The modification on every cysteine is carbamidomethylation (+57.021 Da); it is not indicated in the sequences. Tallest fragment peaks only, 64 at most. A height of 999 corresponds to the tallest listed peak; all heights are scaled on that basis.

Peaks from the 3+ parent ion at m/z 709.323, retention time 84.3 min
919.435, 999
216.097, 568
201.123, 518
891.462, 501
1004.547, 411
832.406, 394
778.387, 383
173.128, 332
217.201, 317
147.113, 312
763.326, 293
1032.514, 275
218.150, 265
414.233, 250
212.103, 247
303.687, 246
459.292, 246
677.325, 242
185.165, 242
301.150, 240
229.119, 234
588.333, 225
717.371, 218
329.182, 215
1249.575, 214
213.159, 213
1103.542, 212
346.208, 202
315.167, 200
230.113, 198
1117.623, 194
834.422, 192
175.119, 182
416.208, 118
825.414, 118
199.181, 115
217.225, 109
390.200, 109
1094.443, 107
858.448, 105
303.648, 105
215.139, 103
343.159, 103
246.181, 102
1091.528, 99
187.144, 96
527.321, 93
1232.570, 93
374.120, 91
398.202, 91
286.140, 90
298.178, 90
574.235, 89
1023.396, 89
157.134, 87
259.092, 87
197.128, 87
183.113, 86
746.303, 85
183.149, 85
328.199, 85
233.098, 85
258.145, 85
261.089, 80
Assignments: y1 at 147.113, y2 at 218.150, y3 at 346.208, y4 at 459.292, y5 at 588.333, y6 at 717.371, y7 at 832.406, y8 at 919.435, y9 at 1032.514, y10 at 1103.542, b2 at 229.119, b3 at 286.140, b7 at 763.326, b9 at 1023.396, b10 at 1094.443, y3-H2O at 328.199, y3-NH3 at 329.182, b7-NH3 at 746.303, a2 at 201.123, a3 at 258.145, internal DEE at 374.120
Best match: VEGYANEMEALSDEELQAK (99%)
Elemental formula: C89H140N22O36S
Cleavages seen: 13 of 18
Source protein: Protein translocase subunit SecA (secA, Q8DSF0)
Taxon: Streptococcus mutans
Looks chimeric with: ASAALILTGMVADGK [z=2] - b3 at 230.113, b4 at 301.150, y4 at 390.200, b5 at 414.233, b6 at 527.321, y7 at 677.325, y9 at 891.462, y10 at 1004.547, y11 at 1117.623

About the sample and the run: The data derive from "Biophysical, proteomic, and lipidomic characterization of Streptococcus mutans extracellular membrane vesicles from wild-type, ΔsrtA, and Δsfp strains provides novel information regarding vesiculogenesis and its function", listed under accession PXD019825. The material is from Streptococcus mutans serotype C. Conditions of this sample: material: cytoplasmic membrane; medium: Terleckyj defined medium; genotype: wild type. Digestion protease: trypsin. For these measurements the instrument was Q Exactive HF.